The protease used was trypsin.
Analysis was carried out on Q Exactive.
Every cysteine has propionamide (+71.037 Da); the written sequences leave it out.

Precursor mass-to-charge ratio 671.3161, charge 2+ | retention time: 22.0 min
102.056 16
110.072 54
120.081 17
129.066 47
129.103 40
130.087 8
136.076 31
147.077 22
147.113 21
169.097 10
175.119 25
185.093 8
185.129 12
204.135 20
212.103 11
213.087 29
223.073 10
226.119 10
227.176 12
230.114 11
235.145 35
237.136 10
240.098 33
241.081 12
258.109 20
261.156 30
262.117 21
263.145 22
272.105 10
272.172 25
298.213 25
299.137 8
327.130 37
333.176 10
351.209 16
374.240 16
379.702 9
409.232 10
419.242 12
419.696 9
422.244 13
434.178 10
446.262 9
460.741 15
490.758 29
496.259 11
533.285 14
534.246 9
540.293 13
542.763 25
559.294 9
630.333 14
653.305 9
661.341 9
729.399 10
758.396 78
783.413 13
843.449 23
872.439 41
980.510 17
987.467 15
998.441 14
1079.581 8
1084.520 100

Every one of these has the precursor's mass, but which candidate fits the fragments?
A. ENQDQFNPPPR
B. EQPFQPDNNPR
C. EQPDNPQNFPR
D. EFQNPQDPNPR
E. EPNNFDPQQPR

Best fit: C
In terms of matched b and y ions, the counts are 2 for A, 6 for B, 12 for C, 2 for D and 2 for E.

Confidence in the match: confident, 99%
Labelled peaks:
* 175.119 = y1
* 272.172 = y2
* 419.242 = y3
* 533.285 = y4
* 661.341 = y5
* 758.396 = y6
* 379.702 = y6++
* 872.439 = y7
* 987.467 = y8
* 1084.520 = y9
* 542.763 = y9++
* 258.109 = b2
* 534.246 = y9-NH3++
* 240.098 = b2-H2O
* 241.081 = b2-NH3
* 102.056 = a1
* 230.114 = a2
* 327.130 = int PDN
* 120.081 = imm F